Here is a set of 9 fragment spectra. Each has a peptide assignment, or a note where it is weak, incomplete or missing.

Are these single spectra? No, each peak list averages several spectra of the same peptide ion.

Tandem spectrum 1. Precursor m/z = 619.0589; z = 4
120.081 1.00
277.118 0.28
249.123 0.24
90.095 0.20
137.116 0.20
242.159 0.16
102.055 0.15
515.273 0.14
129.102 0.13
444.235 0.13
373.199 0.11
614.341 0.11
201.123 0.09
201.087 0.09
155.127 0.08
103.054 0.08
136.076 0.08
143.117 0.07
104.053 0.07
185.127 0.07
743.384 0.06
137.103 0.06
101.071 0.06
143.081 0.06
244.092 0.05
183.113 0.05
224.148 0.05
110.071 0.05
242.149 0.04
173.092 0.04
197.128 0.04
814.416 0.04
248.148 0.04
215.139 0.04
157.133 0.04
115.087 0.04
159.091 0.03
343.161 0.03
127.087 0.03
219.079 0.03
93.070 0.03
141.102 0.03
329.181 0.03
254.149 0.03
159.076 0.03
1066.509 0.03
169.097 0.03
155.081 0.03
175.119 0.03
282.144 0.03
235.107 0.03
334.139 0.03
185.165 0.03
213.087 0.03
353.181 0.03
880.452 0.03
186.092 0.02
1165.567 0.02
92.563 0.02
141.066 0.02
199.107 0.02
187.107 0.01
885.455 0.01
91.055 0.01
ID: FEVGEGIEK(+8)VETDFAAEVAAMSK(+8) [90%]
Modifications: a heavy SILAC label on K9 and a heavy SILAC label on K23 | Protein match: Elongation factor Ts (tsf, P0A6P1) | Position in protein: 259-281 | Taxon: Escherichia coli
Ion assignments: 102.055 immonium E, 104.053 immonium M, 115.087 internal AA-CO, 120.081 immonium F, 137.116 y1-H2O, 143.081 internal AA, 155.127 y1, 173.092 internal AE-CO, 201.087 internal AE, 219.079 internal MS, 224.148 y2-H2O, 242.149 internal VAA, 242.159 y2, 244.092 internal GEG, 249.123 a2, 277.118 b2, 334.139 internal DFA, 343.161 internal VGEG, 373.199 y3, 444.235 y4, 515.273 y5, 614.341 y6, 743.384 y7, 814.416 y8, 885.455 y9

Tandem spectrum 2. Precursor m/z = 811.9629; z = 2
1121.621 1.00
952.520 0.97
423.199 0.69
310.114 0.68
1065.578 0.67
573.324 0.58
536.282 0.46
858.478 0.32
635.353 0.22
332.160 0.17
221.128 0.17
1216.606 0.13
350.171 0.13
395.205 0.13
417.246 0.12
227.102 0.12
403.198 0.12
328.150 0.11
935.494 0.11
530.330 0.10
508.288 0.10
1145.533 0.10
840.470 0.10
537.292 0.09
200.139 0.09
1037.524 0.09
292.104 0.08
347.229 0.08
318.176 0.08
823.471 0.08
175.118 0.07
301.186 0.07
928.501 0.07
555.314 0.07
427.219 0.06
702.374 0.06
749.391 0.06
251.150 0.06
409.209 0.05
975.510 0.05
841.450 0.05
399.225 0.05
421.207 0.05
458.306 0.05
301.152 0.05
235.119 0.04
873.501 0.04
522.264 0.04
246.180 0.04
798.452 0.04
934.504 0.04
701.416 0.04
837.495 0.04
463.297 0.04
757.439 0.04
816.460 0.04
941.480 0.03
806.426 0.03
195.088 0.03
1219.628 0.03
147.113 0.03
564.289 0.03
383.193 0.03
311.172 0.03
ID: LLM(ox)KTFTAKPETVK [99%]
Modifications: oxidation on M3
Ion assignments: 147.113 y1, 246.180 y2, 301.186 internal TAK, 328.150 internal PET, 332.160 internal TFT-H2O, 347.229 y3, 350.171 internal TFT, 421.207 internal TFTA, 427.219 internal PETV, 555.314 y5-H2O, 573.324 y5, 701.416 y6, 873.501 y8, 1121.621 y10

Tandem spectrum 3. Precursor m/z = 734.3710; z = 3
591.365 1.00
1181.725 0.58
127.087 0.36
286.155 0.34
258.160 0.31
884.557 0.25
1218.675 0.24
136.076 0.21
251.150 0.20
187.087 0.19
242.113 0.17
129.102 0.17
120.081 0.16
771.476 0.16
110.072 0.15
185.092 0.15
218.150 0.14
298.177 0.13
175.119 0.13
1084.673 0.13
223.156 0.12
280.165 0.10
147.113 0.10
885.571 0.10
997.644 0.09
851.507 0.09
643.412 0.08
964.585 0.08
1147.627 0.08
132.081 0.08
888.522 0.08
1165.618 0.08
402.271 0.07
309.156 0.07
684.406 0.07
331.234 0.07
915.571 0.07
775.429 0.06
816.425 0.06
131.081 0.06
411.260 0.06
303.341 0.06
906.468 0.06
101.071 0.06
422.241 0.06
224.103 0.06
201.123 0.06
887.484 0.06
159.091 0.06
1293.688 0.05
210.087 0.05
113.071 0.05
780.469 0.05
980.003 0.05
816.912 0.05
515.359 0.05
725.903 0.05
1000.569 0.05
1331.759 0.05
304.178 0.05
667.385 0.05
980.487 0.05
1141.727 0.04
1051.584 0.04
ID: (carb)-AQFYQNLQNYLETELKR [90%]
Modifications: carbamylation on the N-terminus | Protein match: Exodeoxyribonuclease III (xthA, P09030) | Position in protein: 126-142 | Taxon: Escherichia coli
Ion assignments: 101.071 immonium Q, 120.081 immonium F, 136.076 immonium Y, 175.119 y1, 775.429 y6, 816.425 y13-NH3^2, 888.522 y7, 906.468 y14^2, 980.003 y15^2, 1051.584 y8, 1147.627 y9-H2O, 1165.618 y9, 1293.688 y10

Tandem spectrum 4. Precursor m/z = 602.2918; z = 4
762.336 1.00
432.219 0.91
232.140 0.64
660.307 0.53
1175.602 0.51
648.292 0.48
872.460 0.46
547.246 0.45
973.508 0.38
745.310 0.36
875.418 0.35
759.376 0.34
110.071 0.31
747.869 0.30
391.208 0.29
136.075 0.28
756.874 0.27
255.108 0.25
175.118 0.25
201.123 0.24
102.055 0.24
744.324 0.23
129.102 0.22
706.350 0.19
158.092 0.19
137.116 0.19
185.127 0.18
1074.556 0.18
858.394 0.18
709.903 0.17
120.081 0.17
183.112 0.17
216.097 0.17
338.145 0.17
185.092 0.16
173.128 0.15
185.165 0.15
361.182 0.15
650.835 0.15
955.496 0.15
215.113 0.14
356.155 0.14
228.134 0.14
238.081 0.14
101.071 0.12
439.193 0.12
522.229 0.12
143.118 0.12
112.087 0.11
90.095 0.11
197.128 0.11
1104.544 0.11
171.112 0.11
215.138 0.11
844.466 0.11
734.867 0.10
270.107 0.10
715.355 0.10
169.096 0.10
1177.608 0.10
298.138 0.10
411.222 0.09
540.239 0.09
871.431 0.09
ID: PGDVLTTM(ox)SGQTVEVLNTDAEGR [90%]
Modifications: oxidation on M8 | Protein match: Cytosol aminopeptidase (pepA, P68767) | Position in protein: 334-356 | Taxon: Escherichia coli
Ion assignments: 101.071 immonium Q, 102.055 immonium E, 112.087 immonium R-NH3, 158.092 y1-NH3, 175.118 y1, 215.113 y2-NH3, 232.140 y2, 270.107 b3, 361.182 y3, 432.219 y4, 547.246 y5, 648.292 y6, 744.324 y7-H2O, 745.310 y7-NH3, 762.336 y7, 858.394 y8-NH3, 875.418 y8

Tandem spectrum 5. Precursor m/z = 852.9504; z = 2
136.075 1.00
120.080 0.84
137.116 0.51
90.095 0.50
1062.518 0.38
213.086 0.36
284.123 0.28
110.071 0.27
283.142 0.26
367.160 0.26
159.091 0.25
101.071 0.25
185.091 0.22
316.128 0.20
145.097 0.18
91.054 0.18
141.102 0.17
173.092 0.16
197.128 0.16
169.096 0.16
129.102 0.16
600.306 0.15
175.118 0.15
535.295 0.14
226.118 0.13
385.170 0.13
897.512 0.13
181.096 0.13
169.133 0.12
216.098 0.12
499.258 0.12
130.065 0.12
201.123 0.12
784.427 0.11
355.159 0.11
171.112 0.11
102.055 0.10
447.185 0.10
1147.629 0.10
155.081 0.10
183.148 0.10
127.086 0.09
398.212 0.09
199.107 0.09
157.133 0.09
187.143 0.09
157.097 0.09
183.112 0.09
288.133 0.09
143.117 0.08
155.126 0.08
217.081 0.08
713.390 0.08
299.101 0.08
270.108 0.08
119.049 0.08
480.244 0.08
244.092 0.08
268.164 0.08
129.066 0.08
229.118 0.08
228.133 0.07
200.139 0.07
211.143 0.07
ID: YFPDATILALTTNEK(+8) [99%]
Modifications: a heavy SILAC label on K15 | Protein match: Pyruvate kinase I (pykF, P0AD61) | Position in protein: 390-404 | Taxon: Escherichia coli
Ion assignments: 102.055 immonium E, 120.080 immonium F, 136.075 immonium Y, 137.116 y1-H2O, 155.126 y1, 283.142 a2, 284.123 internal PDA, 385.170 internal PDAT, 398.212 y3, 499.258 y4, 600.306 y5, 713.390 y6, 784.427 y7, 897.512 y8

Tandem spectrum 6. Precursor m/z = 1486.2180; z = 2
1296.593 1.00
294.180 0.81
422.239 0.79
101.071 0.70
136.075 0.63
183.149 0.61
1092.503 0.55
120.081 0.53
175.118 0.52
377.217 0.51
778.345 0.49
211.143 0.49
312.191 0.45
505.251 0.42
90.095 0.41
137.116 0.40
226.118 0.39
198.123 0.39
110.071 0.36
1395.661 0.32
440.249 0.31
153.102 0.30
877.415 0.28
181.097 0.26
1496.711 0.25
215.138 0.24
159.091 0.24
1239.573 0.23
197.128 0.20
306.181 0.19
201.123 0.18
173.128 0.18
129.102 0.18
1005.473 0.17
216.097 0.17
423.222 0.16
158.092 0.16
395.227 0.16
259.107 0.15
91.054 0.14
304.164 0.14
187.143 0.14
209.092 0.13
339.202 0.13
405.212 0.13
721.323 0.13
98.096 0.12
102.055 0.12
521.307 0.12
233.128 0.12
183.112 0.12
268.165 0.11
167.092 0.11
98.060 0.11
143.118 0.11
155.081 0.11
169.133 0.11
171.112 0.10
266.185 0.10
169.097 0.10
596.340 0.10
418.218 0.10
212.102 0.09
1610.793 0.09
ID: SAVSAAM(ox)SSMALAAPLTVGFSQVGSESGWR [60%] / SAVSAAMSSM(ox)ALAAPLTVGFSQVGSESGWR [25%]
Protein match: Galactofuranose-binding protein YtfQ (ytfQ, P39325) | Position in protein: 9-38 | Taxon: Escherichia coli
Ion assignments, taking the likeliest candidate: 101.071 immonium Q, 102.055 immonium E, 120.081 immonium F, 158.092 y1-NH3, 159.091 immonium W, 175.118 y1, 294.180 internal PLT-H2O, 304.164 internal VGF, 312.191 internal PLT, 405.212 internal TVGF, 418.218 y3, 505.251 y4, 721.323 b8, 778.345 y7, 877.415 y8, 1005.473 y9, 1092.503 y10, 1239.573 y11, 1296.593 y12, 1395.661 y13, 1496.711 y14

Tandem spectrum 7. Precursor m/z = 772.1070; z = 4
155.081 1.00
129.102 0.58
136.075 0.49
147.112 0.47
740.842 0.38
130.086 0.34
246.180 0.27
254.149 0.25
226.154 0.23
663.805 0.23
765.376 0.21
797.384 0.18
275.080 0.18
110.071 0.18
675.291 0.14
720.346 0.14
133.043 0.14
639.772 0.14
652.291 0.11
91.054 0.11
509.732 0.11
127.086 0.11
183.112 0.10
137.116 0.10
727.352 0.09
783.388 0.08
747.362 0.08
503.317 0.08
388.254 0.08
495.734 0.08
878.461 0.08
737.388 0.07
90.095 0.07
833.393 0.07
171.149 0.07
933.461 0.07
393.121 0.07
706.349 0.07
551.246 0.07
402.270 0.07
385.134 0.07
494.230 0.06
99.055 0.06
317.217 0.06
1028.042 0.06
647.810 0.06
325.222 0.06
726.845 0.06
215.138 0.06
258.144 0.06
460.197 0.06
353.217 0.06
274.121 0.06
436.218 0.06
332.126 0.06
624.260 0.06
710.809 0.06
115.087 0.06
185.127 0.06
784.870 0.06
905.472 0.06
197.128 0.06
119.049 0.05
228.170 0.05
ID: SGKYDTIIC(cam)NY(ac)PNGDM(ox)VGHTGVMEAAVK [80%] / SGKYDTIIC(cam)NY(ac)PNGDMVGHTGVM(ox)EAAVK [10%]
Protein match: 2,3-bisphosphoglycerate-independent phosphoglycerate mutase (gpmI, P37689) | Position in protein: 389-416 | Taxon: Escherichia coli
Ion assignments, taking the likeliest candidate: 110.071 immonium H, 129.102 y1-H2O, 130.086 y1-NH3, 133.043 immonium C(cam), 136.075 immonium Y, 147.112 y1, 228.170 y2-H2O, 246.180 y2, 258.144 internal TGV, 317.217 y3, 332.126 internal MEA, 388.254 y4, 436.218 b4, 551.246 b5, 652.291 b6, 737.388 a7, 747.362 b7-H2O, 765.376 b7, 878.461 b8, 905.472 y9

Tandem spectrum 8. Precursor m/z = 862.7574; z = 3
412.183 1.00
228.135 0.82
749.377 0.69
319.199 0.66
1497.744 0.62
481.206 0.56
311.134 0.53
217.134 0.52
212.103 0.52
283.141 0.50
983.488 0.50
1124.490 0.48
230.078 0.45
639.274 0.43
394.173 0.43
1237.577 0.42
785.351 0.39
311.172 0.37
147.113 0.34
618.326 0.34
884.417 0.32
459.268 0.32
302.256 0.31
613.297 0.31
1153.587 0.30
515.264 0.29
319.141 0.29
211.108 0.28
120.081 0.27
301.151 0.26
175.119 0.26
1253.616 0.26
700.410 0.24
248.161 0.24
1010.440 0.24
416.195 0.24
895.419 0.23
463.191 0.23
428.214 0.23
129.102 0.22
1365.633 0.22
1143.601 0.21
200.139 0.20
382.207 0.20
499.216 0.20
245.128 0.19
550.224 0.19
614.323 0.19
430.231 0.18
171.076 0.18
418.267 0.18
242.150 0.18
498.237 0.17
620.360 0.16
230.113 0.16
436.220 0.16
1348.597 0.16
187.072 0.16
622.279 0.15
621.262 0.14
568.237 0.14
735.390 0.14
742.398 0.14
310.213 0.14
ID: (carb)-GEVVNAAC(cam)AVDAGSVDQTVQLGQVR [90%]
Modifications: carbamylation on the N-terminus and carbamidomethylation on C8 | Protein match: Type-1 fimbrial protein, A chain (fimA, P04128) | Position in protein: 37-61 | Taxon: Escherichia coli
Ion assignments: 175.119 y1, 230.078 b2, 301.151 a3, 311.134 b3-H2O, 428.214 b4, 459.268 y4, 613.297 b6, 700.410 y6, 1143.601 y10

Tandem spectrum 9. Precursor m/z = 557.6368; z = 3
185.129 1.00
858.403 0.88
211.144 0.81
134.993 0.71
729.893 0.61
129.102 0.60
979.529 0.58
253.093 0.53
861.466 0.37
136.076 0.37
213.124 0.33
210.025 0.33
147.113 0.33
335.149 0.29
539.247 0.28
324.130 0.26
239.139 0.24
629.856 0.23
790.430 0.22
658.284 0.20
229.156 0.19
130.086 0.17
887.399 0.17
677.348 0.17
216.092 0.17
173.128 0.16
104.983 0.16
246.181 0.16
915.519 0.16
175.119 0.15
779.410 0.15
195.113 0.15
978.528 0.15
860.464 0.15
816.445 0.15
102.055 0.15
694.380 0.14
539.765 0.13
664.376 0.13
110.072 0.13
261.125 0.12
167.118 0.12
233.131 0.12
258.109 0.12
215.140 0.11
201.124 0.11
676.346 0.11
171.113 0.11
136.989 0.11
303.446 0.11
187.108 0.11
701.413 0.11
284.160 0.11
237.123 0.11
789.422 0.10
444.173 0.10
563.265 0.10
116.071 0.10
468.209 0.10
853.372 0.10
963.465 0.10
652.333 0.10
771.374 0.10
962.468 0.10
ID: (ac)-AVAEGASKVDGAEVVVK [99%]
Modifications: acetylation on the N-terminus | Protein match: NAD(P)H dehydrogenase (quinone) (wrbA, P0A8G6) | Position in protein: 21-37 | Taxon: Escherichia coli
Ion assignments: 102.055 immonium E, 129.102 y1-H2O, 130.086 y1-NH3, 147.113 y1, 173.128 y3^2, 185.129 a2, 195.113 b2-H2O, 213.124 b2, 229.156 y2-NH3, 246.181 y2, 258.109 internal AEG, 284.160 b3, 629.856 y13^2, 694.380 y14^2, 701.413 y7, 729.893 y15^2, 816.445 y8, 915.519 y9

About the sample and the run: Organism(s): Escherichia coli. Peptides were fragmented with HCD.